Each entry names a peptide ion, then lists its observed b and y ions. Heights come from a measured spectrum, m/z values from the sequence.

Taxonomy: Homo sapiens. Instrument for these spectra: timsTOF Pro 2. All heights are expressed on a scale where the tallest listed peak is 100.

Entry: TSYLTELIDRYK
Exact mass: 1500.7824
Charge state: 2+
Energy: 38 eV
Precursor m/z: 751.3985
picco 310.176 int. 58 [y2]
picco 352.150 int. 43 [b3]
picco 465.234 int. 21 [b4]
picco 466.277 int. 38 [y3]
picco 566.282 int. 16 [b5]
picco 581.304 int. 31 [y4]
picco 694.388 int. 100 [y5]
picco 695.325 int. 22 [b6]
picco 807.472 int. 48 [y6]
picco 921.493 int. 29 [b8]
picco 936.515 int. 18 [y7]
picco 1036.520 int. 20 [b9]
picco 1037.563 int. 58 [y8]
picco 1150.647 int. 38 [y9]
picco 1192.621 int. 12 [b10]
picco 1313.710 int. 39 [y10]
picco 1355.684 int. 17 [b11]

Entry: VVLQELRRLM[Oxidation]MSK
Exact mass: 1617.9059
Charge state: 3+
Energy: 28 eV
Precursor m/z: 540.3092
picco 312.228 int. 40 [b3]
picco 391.207 int. 45 [y6^2+]
picco 440.287 int. 43 [b4]
picco 512.221 int. 29 [y4]
picco 654.350 int. 57 [y10^2+]
picco 693.391 int. 100 [b11^2+]
picco 710.892 int. 89 [y11^2+]
picco 736.907 int. 36 [b12^2+]
picco 760.426 int. 47 [y12^2+]

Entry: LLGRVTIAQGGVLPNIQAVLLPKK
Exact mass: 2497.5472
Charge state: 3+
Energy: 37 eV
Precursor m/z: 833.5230
picco 275.208 int. 16 [y2]
picco 372.261 int. 40 [y3]
picco 440.298 int. 18 [b4]
picco 476.801 int. 20 [b9^2+]
picco 485.345 int. 27 [y4]
picco 505.311 int. 38 [b10^2+]
picco 533.822 int. 100 [b11^2+]
picco 539.366 int. 18 [b5]
picco 583.356 int. 47 [b12^2+]
picco 598.429 int. 11 [y5]
picco 610.890 int. 83 [y11^2+]
picco 639.898 int. 34 [b13^2+]
picco 640.414 int. 20 [b6]
picco 667.432 int. 37 [y12^2+]
picco 697.497 int. 13 [y6]
picco 745.446 int. 21 [b15^2+]
picco 745.477 int. 21 [y14^2+]
picco 753.498 int. 15 [b7]
picco 768.534 int. 38 [y7]
picco 773.988 int. 34 [y15^2+]
picco 801.988 int. 16 [b16^2+]
picco 824.535 int. 14 [b8]
picco 873.535 int. 16 [y17^2+]
picco 896.593 int. 25 [y8]
picco 901.536 int. 28 [b18^2+]
picco 951.070 int. 24 [b19^2+]
picco 952.594 int. 7 [b9]
picco 1007.612 int. 22 [b20^2+]
picco 1009.615 int. 9 [b10]
picco 1009.677 int. 18 [y9]
picco 1066.637 int. 34 [b11]
picco 1123.720 int. 13 [y10]
picco 1165.705 int. 38 [b12]
picco 1220.772 int. 60 [y11]
picco 1278.789 int. 31 [b13]
picco 1333.857 int. 13 [y12]
picco 1546.968 int. 3 [y15]